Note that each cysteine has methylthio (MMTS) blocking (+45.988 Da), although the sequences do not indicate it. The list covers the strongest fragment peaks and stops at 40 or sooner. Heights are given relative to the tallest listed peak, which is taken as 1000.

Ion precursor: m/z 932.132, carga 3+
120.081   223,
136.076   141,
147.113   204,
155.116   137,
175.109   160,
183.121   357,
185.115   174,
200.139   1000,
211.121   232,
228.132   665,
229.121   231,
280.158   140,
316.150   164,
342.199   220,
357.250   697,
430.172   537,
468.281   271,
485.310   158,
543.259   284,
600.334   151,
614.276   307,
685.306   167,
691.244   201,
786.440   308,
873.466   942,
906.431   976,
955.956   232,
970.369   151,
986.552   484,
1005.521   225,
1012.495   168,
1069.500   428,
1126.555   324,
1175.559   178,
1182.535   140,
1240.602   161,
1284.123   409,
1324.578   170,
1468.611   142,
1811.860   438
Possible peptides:
* NLSDLIDLVPSLCEDLLSSVDQPLK + a sodium ion in place of a proton (+21.982 Da) (site open) [probable]
Protein match: F-actin-capping protein subunit beta isoforms 1 and 2 (CAPZB, P14315) | Residues: 24-48 | Measured neutral mass: 2793.374 Da
Assignments:
y1 147.113
a2 200.139
b2 228.132
int(LSD) 316.150
int(DLI) 342.199
y3 357.250
y4-NH3 468.281
y4 485.310
y5 600.334
y7 786.440
y8 873.466
y16(2+) 906.431
y17(2+) 955.956
y9 986.552
y18(2+) 1012.495
y20(2+) 1126.555
y22(2+) 1240.602
y23(2+) 1284.123
y16 1811.860

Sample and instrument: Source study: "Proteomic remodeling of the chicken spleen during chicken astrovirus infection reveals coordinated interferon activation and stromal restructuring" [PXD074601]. In terms of species, the sample is from Gallus gallus. Conditions of this sample: strain: specific-pathogen-free White Leghorn; material: spleen; time: 4 days post-infection. Enzyme used for proteolysis: trypsin. Acquired on Q Exactive.